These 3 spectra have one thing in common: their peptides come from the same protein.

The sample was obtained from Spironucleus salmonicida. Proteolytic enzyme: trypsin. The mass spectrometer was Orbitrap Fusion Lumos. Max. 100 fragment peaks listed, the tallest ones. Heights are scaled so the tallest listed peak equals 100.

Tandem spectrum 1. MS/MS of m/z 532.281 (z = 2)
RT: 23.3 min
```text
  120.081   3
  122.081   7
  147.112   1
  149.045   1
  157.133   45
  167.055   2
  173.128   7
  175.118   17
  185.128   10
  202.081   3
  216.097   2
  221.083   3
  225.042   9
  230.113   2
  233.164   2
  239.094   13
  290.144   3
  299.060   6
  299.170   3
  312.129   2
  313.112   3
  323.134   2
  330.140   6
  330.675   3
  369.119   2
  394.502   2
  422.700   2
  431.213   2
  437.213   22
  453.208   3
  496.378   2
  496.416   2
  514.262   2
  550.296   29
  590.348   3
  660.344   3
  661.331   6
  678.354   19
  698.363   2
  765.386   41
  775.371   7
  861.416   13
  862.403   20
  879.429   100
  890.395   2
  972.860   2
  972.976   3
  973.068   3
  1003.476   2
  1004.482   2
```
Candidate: AINSQIFDR
Estimated probability: 99%
Could also be: none close
Fragment assignments:
120.081: imm(F)
157.133: a2
175.118: y1
185.128: b2
202.081: NS internal
216.097: SQ internal
290.144: y2
299.170: b3
312.129: NSQ-H2O internal
330.140: NSQ internal
330.675: y5-H2O²⁺
431.213: y7-H2O²⁺
437.213: y3
514.262: b5
550.296: y4
660.344: y5-H2O
661.331: y5-NH3
678.354: y5
765.386: y6
861.416: y7-H2O
862.403: y7-NH3
879.429: y7

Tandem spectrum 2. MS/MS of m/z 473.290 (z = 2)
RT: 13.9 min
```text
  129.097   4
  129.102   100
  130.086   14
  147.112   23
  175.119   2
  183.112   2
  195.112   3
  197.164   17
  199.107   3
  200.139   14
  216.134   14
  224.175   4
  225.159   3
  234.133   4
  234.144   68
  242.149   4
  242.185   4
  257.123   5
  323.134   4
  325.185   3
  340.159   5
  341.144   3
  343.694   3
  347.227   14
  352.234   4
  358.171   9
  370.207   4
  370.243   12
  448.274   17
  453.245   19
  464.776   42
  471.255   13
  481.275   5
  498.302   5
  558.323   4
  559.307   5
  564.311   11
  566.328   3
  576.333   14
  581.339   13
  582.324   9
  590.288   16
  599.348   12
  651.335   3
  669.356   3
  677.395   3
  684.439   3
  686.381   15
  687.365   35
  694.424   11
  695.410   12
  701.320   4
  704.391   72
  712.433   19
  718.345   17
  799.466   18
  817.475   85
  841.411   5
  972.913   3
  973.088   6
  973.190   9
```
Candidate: KLQQTISK
Estimated probability: 99%
Could also be: none close
Fragment assignments:
129.102: y1-H2O
130.086: y1-NH3
147.112: y1
216.134: y2-H2O
224.175: b2-H2O
225.159: b2-NH3
234.144: y2
242.149: LQ internal
242.185: b2
257.123: QQ internal
340.159: QQT-H2O internal
343.694: y6-H2O²⁺
347.227: y3
352.234: b3-H2O
358.171: QQT internal
370.207: LQQ internal
370.243: b3
448.274: y4
464.776: parent-NH3²⁺
471.255: LQQT internal
481.275: b4-NH3
498.302: b4
558.323: y5-H2O
559.307: y5-NH3
576.333: y5
581.339: b5-H2O
582.324: b5-NH3
599.348: b5
684.439: a6
686.381: y6-H2O
687.365: y6-NH3
694.424: b6-H2O
695.410: b6-NH3
704.391: y6
712.433: b6
799.466: b7
817.475: y7

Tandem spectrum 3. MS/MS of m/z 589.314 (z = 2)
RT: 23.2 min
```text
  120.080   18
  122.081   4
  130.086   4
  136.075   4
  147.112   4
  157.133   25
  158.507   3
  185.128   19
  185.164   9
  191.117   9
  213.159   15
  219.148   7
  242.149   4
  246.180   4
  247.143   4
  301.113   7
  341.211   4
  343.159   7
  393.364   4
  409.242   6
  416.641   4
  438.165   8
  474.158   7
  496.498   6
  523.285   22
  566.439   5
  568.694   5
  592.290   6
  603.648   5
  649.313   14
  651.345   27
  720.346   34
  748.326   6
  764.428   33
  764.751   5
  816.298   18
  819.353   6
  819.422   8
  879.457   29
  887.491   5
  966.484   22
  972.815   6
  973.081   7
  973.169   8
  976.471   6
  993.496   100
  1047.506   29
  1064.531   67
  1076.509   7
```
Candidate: IANDLQNYVK
Estimated probability: 99%
Could also be: none close
Fragment assignments:
130.086: y1-NH3
136.075: imm(Y)
147.112: y1
157.133: a2
185.128: b2
242.149: LQ internal
246.180: y2
301.113: AND internal
343.159: NDL internal
409.242: y3
523.285: y4
651.345: y5
764.428: y6
879.457: y7
976.471: y8-NH3
993.496: y8
1047.506: y9-NH3
1064.531: y9

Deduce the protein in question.
Uncharacterized protein (SS50377_16167, V6LH53).